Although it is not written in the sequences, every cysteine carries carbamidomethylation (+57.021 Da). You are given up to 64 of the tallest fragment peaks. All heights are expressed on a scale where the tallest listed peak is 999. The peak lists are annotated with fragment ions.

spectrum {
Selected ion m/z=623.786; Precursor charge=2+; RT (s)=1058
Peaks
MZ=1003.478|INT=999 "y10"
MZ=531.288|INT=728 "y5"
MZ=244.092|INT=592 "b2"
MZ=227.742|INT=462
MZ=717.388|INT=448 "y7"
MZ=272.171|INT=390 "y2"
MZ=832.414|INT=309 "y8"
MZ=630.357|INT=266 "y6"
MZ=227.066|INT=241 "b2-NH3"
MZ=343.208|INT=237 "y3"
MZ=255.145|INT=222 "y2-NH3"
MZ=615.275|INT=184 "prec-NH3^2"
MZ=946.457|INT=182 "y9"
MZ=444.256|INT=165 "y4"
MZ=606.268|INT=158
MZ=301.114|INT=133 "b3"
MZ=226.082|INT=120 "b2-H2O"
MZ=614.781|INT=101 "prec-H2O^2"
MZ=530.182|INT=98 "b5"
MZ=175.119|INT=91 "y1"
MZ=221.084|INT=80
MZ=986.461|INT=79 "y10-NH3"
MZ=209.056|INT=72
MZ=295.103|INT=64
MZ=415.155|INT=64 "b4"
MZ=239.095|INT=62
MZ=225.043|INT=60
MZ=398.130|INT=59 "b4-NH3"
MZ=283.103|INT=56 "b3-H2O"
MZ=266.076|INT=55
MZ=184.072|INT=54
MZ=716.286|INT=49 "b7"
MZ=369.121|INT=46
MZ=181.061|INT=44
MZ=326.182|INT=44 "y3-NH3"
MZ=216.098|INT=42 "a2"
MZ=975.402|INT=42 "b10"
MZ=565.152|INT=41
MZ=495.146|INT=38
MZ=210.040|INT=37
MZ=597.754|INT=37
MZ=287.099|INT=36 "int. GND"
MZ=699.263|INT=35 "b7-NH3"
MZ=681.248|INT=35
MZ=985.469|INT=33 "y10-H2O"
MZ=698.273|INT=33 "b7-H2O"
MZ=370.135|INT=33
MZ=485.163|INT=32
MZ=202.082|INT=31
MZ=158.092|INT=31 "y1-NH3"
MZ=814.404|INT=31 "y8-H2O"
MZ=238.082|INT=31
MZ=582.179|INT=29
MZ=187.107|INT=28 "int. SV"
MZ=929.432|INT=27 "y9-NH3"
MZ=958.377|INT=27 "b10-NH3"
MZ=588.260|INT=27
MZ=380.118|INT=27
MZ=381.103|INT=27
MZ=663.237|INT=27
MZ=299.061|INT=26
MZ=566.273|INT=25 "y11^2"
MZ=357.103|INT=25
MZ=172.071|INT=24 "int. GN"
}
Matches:
- DQGNDSVSTAPR 0.99
Modified residues: none | Monoisotopic mass: 1245.5586 Da | Matched intensity: 79% | Backbone bonds with an ion: 11 of 11 | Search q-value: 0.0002 | Observed mass: 1245.557 Da | Stretches of unproven order: none

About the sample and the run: For digestion, trypsin was used. Peptides were fragmented with HCD.